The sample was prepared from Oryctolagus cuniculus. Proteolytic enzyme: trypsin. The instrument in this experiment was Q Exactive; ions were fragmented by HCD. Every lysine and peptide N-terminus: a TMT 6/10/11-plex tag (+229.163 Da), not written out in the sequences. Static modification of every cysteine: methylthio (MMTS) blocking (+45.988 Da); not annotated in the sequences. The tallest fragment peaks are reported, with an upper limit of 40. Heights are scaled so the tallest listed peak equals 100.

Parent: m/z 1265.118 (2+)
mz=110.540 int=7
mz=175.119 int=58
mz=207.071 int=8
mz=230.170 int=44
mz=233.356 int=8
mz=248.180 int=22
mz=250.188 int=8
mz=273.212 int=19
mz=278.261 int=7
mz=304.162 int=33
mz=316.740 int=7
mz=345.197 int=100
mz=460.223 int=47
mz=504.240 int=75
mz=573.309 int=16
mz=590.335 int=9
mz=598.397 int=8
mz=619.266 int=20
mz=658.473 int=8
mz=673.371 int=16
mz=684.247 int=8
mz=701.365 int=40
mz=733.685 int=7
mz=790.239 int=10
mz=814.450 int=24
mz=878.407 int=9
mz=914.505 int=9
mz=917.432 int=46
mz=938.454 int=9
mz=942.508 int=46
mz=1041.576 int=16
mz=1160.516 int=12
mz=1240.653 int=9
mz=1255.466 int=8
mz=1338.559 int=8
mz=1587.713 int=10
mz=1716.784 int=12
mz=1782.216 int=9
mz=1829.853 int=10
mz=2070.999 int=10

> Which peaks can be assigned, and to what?
175.119 = y(1) | 230.170 = intact tag | 304.162 = y(2) | 345.197 = b(1) | 460.223 = b(2) | 504.240 = y(4) | 573.309 = b(3) | 619.266 = y(5) | 673.371 = a(4) | 701.365 = b(4) | 814.450 = b(5) | 917.432 = y(8) | 942.508 = b(6) | 1041.576 = b(7) | 1160.516 = y(10) | 1587.713 = y(14)

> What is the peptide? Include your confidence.
1. N[Deamidated]DLQLQVQAEQDNLADAEER: near certain

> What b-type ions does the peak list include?
b1, b2, b3, b4, b5, b6 and b7.